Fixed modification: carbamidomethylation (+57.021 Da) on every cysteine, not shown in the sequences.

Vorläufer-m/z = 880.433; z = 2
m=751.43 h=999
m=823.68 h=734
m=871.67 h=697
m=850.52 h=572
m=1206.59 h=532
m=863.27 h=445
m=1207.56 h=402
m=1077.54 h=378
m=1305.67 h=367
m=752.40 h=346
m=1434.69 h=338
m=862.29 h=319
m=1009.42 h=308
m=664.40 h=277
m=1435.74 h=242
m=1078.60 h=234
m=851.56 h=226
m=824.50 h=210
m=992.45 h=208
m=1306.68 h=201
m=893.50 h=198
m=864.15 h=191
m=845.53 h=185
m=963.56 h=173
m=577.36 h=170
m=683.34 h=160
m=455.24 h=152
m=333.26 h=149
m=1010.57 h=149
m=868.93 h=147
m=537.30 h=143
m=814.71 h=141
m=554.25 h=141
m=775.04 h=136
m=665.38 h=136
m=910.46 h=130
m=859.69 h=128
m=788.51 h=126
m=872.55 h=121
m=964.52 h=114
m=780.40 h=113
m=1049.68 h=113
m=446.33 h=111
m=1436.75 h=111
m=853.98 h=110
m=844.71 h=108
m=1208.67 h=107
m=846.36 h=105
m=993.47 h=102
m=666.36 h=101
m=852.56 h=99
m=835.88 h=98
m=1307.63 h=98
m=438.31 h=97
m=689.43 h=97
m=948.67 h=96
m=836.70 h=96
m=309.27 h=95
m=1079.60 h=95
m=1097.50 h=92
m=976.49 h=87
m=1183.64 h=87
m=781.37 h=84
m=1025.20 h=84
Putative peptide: NPNEVENLVSSMLGEK (99%)
Mods: none | Monoisotopic mass: 1758.8458 Da | Matched intensity: 69% | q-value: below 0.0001 | Neutral mass: 1758.851 Da
Marked peaks: 333.26 = y3, 446.33 = y4, 455.24 = b4, 537.30 = b5-17, 554.25 = b5, 577.36 = y5, 664.40 = y6, 683.34 = b6, 751.43 = y7, 752.40 = y7 13C, 775.04 = y14(2+), 780.40 = b7-17, 823.68 = y15(2+), 850.52 = y8, 851.56 = y8 13C, 871.67 = prec-18(2+), 893.50 = b8-17, 910.46 = b8, 963.56 = y9, 964.52 = y9 13C, 992.45 = b9-17, 993.47 = b9-17 13C, 1009.42 = b9, 1010.57 = b9 13C, 1077.54 = y10, 1078.60 = y10 13C, 1183.64 = b11, 1206.59 = y11, 1207.56 = y11 13C, 1305.67 = y12, 1306.68 = y12 13C, 1434.69 = y13, 1435.74 = y13 13C

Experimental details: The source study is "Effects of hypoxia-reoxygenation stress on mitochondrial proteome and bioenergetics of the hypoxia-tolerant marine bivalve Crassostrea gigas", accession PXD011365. The specimen is from Magallana gigas. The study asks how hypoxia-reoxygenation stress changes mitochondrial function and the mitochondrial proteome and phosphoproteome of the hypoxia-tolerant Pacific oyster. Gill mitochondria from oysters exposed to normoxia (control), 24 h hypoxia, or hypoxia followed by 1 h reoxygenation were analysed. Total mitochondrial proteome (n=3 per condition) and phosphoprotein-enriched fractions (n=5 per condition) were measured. Sample conditions: material: gill mitochondria; extract: phosphoprotein-enriched mitochondrial proteins. Peptides were generated by digestion with trypsin. The fragment scans are low resolution (about ±0.5 m/z).